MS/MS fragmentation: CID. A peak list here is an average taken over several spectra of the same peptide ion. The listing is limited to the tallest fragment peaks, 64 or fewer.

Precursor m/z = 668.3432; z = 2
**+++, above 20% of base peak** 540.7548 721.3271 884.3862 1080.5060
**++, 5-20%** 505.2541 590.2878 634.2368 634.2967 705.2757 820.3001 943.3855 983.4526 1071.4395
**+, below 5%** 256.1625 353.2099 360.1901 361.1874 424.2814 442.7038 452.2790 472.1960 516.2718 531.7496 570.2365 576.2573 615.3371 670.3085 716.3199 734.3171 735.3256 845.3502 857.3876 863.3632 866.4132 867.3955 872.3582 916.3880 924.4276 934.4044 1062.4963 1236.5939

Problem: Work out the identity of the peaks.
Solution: y5 505.25 | y6 +E 634.30 | y7 +S 721.33 | y8 +Y 884.39 | y8^2 442.70 | y9 +V 983.45 | y10 +P 1080.51 | y10^2 540.75 | y11^2 +V 590.29 | y12 +G 1236.59 | b3 +VGV 256.16 | b4 +P 353.21 | b5 +V 452.28 | b6 +Y 615.34 | y10-18 1062.50 | y10-18^2 531.75 | a5 424.28 | PVY internal 360.19 | PVYSE internal 576.26 | PVY internal M+1 361.19

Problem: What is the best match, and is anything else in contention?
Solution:
1) VGVPVYSEGTEAK - 0.99